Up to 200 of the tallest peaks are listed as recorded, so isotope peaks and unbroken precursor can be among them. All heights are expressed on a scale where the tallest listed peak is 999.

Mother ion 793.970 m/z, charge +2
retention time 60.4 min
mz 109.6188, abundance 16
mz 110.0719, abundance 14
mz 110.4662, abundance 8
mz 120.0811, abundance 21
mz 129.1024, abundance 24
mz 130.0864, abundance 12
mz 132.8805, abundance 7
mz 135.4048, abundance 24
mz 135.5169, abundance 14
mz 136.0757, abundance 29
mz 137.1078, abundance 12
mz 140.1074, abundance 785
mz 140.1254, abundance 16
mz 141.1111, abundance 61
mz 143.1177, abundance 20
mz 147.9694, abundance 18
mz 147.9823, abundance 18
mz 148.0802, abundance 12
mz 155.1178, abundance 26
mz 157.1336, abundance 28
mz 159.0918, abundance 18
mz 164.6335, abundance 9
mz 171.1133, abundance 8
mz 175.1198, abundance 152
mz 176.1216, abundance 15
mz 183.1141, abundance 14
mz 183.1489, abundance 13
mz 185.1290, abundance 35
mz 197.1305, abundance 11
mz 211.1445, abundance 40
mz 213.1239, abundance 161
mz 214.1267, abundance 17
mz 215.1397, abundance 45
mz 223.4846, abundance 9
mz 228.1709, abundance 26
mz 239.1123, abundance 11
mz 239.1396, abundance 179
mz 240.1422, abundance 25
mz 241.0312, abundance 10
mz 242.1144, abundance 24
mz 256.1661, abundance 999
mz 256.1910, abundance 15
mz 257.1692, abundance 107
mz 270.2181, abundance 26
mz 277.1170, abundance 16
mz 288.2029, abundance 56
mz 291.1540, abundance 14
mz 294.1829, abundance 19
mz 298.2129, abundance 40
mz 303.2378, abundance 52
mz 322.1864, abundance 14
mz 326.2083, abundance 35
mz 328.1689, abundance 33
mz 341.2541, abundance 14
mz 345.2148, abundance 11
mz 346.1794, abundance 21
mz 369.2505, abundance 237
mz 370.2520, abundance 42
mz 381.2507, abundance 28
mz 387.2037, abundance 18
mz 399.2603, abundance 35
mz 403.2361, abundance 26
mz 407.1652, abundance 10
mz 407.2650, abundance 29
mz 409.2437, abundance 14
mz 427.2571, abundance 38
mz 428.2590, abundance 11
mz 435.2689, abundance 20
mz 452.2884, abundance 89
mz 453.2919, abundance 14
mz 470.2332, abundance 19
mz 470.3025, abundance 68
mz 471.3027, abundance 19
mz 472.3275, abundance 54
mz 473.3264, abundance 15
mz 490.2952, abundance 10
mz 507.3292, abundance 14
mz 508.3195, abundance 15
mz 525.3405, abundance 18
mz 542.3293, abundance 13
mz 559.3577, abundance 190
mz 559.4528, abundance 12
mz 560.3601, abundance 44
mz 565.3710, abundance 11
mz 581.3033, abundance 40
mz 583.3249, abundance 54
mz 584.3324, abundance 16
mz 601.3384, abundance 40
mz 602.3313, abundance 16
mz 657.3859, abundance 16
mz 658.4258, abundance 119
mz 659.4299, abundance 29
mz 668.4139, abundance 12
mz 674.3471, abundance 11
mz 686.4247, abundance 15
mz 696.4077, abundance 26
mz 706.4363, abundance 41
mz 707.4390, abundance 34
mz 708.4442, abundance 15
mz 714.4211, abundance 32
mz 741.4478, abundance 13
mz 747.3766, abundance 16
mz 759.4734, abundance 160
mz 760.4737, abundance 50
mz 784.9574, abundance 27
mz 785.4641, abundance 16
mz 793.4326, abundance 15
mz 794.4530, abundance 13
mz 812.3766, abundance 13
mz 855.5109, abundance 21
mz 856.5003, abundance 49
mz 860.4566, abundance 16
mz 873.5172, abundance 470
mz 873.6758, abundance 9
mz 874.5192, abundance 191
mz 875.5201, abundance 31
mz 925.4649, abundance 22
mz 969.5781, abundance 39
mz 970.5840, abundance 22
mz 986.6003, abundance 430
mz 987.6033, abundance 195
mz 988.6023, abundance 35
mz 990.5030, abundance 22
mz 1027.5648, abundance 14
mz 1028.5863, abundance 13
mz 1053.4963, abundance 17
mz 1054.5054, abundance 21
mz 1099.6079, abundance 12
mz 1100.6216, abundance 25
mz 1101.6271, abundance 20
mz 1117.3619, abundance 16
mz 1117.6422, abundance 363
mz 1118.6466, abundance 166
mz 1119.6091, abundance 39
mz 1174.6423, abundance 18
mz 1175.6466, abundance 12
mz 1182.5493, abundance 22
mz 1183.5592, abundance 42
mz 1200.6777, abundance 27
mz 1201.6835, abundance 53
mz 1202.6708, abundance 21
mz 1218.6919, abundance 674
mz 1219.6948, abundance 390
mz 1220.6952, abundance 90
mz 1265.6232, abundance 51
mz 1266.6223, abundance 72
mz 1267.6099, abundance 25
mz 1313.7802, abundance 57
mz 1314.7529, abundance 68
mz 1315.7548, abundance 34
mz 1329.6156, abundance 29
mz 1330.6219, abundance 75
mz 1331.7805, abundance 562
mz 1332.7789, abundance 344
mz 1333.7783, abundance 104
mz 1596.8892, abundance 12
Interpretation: AK[Propionyl]LTMLNTVSK[Propionyl]IR (highly likely, 90%)
Modifications: propionylation on K2 and propionylation on K11; Formula: C70H127N19O20S; Theoretical neutral mass: 1585.9225 Da; Matched intensity: 72%; Protein: Endophilin-A2 (SH3GL1, Q99961); Residues: 66-78; Species: Homo sapiens; Stretches of unproven order: A1-K2
What each peak is:
mz,ion
175.1198,y1
176.1216,y1 13C
197.1305,int. LT-H2O
215.1397,int. LT
228.1709,a2
239.1396,b2-NH3
240.1422,b2-NH3 13C
256.1661,b2
257.1692,b2 13C
270.2181,int. K[Propionyl]L-CO
288.2029,y2
298.2129,int. K[Propionyl]L
328.1689,int. LTM-H2O
341.2541,a3
346.1794,int. LTM
369.2505,b3
370.2520,b3 13C
381.2507,int. K[Propionyl]LT-H2O
399.2603,int. K[Propionyl]LT
452.2884,b4-H2O
453.2919,b4-H2O 13C
470.3025,b4
471.3027,b4 13C
472.3275,y3
473.3264,y3 13C
542.3293,y4-NH3
559.3577,y4
560.3601,y4 13C
583.3249,b5-H2O
584.3324,b5-H2O 13C
601.3384,b5
657.3859,y11-H2O^2+
658.4258,y5
659.4299,y5 13C
686.4247,a6
696.4077,b6-H2O
714.4211,b6
759.4734,y6
760.4737,y6 13C
784.9574,p-H2O^2+
785.4641,p-H2O^2+ 13C
855.5109,y7-H2O
873.5172,y7
874.5192,y7 13C
875.5201,y7 13C2
969.5781,y8-NH3
970.5840,y8-NH3 13C
986.6003,y8
987.6033,y8 13C
988.6023,y8 13C2
1028.5863,b9
1100.6216,y9-NH3
1101.6271,y9-NH3 13C
1117.6422,y9
1118.6466,y9 13C
1200.6777,y10-H2O
1218.6919,y10
1219.6948,y10 13C
1220.6952,y10 13C2
1314.7529,y11-NH3
1315.7548,y11-NH3 13C
1331.7805,y11
1332.7789,y11 13C
1333.7783,y11 13C2

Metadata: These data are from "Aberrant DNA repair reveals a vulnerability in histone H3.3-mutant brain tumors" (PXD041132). Sample: Homo sapiens. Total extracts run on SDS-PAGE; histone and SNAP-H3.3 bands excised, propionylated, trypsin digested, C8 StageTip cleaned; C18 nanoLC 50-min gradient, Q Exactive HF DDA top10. Experimental condition: strain: U2OS; material: cells (histone gel bands from total extract). Protein digestion was performed with trypsin. MS2 spectra: HCD, acquired on Q Exactive HF.